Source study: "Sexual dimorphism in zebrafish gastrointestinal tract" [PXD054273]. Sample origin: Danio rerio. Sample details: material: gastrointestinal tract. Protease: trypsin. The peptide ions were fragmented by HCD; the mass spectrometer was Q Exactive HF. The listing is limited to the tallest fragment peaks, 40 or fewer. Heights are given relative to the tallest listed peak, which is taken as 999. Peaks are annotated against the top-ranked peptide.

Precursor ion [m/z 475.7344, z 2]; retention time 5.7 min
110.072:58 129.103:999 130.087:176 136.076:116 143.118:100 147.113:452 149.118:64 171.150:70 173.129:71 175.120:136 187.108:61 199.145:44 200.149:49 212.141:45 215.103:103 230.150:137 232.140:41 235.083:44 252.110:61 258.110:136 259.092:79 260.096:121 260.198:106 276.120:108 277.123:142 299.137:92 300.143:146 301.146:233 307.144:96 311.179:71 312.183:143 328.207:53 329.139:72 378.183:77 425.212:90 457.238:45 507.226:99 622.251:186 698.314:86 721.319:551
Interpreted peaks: y1 +K = 147.113, y2 +C(+57.02) = 307.144, y3 +A = 378.183, y4 +E = 507.226, y5 +D = 622.251, y6 +V = 721.319, y7++ +K = 425.212, b2 +TK = 230.150, y1-H2O = 129.103, y1-NH3 = 130.087, b2-H2O = 212.141
Call: TKVDEAC(+57.02)K
How sure: confident, 99%
PTMs: carbamidomethylation on C7
Calculated mass: 949.4539 Da
Explained intensity: 52%
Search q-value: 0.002
Protein's organism: Danio rerio
Specificity: one end was not made by the enzyme